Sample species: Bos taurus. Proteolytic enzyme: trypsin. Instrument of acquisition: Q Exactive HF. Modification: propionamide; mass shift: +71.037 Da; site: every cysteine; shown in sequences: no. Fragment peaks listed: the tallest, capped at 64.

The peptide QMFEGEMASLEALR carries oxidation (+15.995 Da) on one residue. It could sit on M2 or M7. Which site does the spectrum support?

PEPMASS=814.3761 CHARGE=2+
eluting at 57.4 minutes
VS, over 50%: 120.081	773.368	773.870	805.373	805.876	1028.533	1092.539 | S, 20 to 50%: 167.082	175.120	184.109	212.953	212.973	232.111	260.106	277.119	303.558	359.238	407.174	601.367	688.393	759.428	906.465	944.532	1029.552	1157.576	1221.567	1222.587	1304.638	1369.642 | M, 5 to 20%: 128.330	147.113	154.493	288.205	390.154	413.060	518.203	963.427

With the modification on M7 there is a fit to b(2)+ at 260.106, y(8)+ at 906.465 and y(10)+ at 1092.539; with it on M2 there is not. Site = M7; peptide = QMFEGEM[Oxidation]ASLEALR.

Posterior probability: 0.99
Marked peaks: 120.08 = imm F; 175.12 = y(1)+; 232.11 = a(2)+; 260.11 = b(2)+; 277.12 = internal FE; 288.21 = y(2)+; 359.24 = y(3)+; 390.15 = b(3)-NH3+; 407.17 = b(3)+; 518.20 = b(4)-H2O+; 601.37 = y(5)+; 688.39 = y(6)+; 759.43 = y(7)+; 805.37 = p-H2O++; 805.88 = p-NH3++; 906.47 = y(8)+; 1028.53 = y(10)-CH4SO+; 1092.54 = y(10)+; 1157.58 = y(11)-CH4SO+; 1221.57 = y(11)+; 1304.64 = y(12)-CH4SO+